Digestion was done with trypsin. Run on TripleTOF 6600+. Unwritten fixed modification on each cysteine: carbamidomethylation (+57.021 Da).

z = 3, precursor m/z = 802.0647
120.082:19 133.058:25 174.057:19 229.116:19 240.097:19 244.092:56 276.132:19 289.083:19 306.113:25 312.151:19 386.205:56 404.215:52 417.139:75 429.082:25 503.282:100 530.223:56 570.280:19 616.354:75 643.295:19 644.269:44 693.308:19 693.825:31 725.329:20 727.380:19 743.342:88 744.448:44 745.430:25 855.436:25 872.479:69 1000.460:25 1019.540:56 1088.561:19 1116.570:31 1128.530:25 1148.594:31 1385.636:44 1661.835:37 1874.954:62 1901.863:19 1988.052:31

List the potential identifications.
(ac)-MDQLNVKEQQEFQQIVEQK
Probability correct: 0.99

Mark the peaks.
imm. F = 120.082; b1 = 174.057; internal VE = 229.116; internal DQ = 244.092; internal FQ = 276.132; b2 = 289.083; y3-H2O = 386.205; y3 = 404.215; b3 = 417.139; y4 = 503.282; b4 = 530.223; b5 = 644.269; b11++ = 693.308; b6-H2O = 725.329; b6 = 743.342; y7 = 872.479; b8 = 1000.460; y8 = 1019.540; b9 = 1128.530; y9 = 1148.594; b11 = 1385.636; y13 = 1661.835; y15 = 1874.954; y16 = 1988.052